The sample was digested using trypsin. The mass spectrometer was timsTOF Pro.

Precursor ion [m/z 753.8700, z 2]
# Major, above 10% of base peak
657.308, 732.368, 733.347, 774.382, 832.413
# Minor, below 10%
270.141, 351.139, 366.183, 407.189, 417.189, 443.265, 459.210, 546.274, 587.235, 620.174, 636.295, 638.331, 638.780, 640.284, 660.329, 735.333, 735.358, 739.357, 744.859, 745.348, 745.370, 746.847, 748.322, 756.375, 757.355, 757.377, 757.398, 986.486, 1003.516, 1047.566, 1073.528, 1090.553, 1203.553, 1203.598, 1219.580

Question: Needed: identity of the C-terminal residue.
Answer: The residue is lysine (K).

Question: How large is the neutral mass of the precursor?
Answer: The neutral mass is 1505.725 Da, from (m/z − 1.00728) × 2.

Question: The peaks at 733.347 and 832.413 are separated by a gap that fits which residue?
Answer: The match is valine (V): gap 99.066, residue mass 99.068.

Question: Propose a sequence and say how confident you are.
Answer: {"TSVESK(+43.01)VPTQMEK": "90%"}

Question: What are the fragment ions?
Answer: 270.141 = b3-H2O | 407.189 = y3 | 417.189 = b4 | 636.295 = y5 | 657.308 = b6-H2O | 733.347 = y6 | 744.859 = precursor-H2O 2+ | 745.370 = precursor-NH3 2+ | 756.375 = b7-H2O | 757.377 = b7-NH3 | 774.382 = b7 | 832.413 = y7 | 986.486 = y8-NH3 | 1003.516 = y8 | 1073.528 = y9-NH3 | 1090.553 = y9 | 1219.580 = y10

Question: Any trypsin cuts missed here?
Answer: None present.